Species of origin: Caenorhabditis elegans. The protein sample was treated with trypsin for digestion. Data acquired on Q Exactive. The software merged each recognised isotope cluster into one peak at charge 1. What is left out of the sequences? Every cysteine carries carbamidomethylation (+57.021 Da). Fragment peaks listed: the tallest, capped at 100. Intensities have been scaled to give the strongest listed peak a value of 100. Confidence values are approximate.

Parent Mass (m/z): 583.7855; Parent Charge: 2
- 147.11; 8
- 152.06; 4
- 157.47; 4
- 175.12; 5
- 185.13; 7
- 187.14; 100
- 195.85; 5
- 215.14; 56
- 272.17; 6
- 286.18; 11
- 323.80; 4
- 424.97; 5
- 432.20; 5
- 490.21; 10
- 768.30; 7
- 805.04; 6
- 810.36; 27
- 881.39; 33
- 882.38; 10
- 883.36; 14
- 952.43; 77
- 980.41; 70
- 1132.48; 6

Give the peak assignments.
175.12 (y1) | 272.17 (y2) | 810.36 (y6) | 881.39 (y7) | 952.43 (y8) | 215.14 (b2) | 286.18 (b3) | 432.20 (y7-H2O++) | 187.14 (a2) | 185.13 (internal LA)

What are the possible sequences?
#1 TLAATYCNPR - very strong, 99%

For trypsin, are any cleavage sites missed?
Count: 0.

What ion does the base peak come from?
The ion a2 gives the peak at m/z 187.14; it corresponds to the first 2 residues (TL), charge 1+, minus CO.

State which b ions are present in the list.
b2 and b3.

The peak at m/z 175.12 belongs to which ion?
The ion observed at m/z 175.12 is y1. It represents the last residue (R), charge 1+.